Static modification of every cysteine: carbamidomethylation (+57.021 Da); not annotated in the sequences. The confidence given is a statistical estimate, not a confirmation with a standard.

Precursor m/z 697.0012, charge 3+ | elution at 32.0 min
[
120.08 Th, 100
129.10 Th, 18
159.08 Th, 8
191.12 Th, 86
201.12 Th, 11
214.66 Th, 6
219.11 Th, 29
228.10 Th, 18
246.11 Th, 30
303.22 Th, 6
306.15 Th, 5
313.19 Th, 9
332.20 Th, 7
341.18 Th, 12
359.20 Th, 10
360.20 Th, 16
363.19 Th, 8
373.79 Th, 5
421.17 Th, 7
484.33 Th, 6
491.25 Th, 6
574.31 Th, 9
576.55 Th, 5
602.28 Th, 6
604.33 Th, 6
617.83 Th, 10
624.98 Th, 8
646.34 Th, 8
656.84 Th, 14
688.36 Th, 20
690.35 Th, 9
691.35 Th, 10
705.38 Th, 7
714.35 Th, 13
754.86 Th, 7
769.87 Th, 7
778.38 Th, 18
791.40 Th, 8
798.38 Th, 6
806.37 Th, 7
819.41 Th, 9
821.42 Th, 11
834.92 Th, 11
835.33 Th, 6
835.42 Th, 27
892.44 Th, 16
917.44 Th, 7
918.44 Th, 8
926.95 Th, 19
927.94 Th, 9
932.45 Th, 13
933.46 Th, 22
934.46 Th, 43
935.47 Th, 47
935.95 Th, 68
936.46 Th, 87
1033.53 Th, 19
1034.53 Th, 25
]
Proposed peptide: AFSDIQDLRDHTAQQSEK
Conf.: 0.99
Mods: none
Calculated mass: 2087.9872 Da
Matched intensity: 52%
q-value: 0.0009
Source protein: Gastrula zinc finger protein xFG20-1-like isoform X2 (LOC113505463, A0A7E5WUL1)
Neutral mass: 2087.982 Da
Assignments:
m/z 120.08: immonium F
m/z 129.10: y1-H2O
m/z 191.12: a2
m/z 219.11: b2
m/z 306.15: b3
m/z 363.19: y3
m/z 421.17: b4
m/z 491.25: y4
m/z 602.28: y5-NH3
m/z 656.84: y11^2
m/z 690.35: y6
m/z 714.35: y12^2
m/z 769.87: y13-NH3^2
m/z 778.38: y13^2
m/z 791.40: y7
m/z 834.92: y14^2
m/z 892.44: y15^2
m/z 926.95: y16-H2O^2
m/z 935.95: y16^2
m/z 936.46: y16^2 isotope

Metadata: Sample organism: Trichoplusia ni. Recorded for this sample: strain: High Five cells; material: purified recombinant human UBR4/KCMF1/CALM1 complex with copurified insect proteins; extract: HisTrap affinity and size-exclusion purification. Proteolysis: trypsin. Instrument = Orbitrap Exploris 480; fragmentation = HCD.